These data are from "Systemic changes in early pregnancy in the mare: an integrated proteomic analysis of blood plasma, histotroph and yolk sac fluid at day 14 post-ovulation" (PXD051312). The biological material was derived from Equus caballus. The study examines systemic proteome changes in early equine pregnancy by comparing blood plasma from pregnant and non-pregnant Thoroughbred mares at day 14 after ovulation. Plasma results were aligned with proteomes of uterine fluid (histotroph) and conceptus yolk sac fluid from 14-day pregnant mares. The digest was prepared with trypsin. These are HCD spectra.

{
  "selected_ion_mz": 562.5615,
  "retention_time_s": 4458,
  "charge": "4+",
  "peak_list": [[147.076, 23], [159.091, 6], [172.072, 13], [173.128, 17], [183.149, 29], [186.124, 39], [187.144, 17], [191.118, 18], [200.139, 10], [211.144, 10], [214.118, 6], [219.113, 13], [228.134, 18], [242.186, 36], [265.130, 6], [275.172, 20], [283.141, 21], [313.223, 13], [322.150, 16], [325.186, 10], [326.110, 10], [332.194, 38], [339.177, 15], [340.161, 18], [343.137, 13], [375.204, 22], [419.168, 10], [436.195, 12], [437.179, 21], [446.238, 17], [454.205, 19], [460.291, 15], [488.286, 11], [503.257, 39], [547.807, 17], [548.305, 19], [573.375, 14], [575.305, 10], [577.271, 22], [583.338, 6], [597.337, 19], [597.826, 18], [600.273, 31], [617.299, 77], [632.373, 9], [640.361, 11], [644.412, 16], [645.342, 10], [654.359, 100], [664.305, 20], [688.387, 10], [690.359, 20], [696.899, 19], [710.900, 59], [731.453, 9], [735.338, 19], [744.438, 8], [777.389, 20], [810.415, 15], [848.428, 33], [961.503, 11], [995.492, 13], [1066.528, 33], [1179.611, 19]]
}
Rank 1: LKAFLASPEHVNLPINGNGKQ (almost certain)
PTMs: none
Chemical formula: C101H163N29O29
Theoretical neutral mass: 2246.2172 Da
Bonds covered: 15 of 20
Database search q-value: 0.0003
From protein: Glutathione S-transferase (LOC100053249, F6VSN2)
Location: 200-220
Protein's organism: Equus caballus
Residues whose order the peaks leave open: L1-K2, S7-H10, P14-I15
Ions assigned: 147.076 = y_1 | 172.072 = internal-NG | 183.149 = internal-LP-CO | 186.124 = internal-GK | 191.118 = internal-AF-CO | 200.139 = internal-KA | 211.144 = internal-LP | 214.118 = internal-VN | 219.113 = internal-AF | 228.134 = internal-NL | 242.186 = b_2 | 275.172 = y_2 | 313.223 = b_3 | 325.186 = internal-NLP | 332.194 = y_3 | 343.137 = internal-NGNG | 446.238 = y_4 | 460.291 = b_4 | 503.257 = y_5 | 547.807 = b_10++ | 548.305 = b_10++ M+1 | 573.375 = b_5 | 577.271 = internal-PEHVN | 597.337 = b_11++ | 600.273 = y_6-NH3 | 617.299 = y_6 | 644.412 = b_6 | 654.359 = b_12++ | 690.359 = internal-PEHVNL | 710.900 = b_13++ | 810.415 = y_8-NH3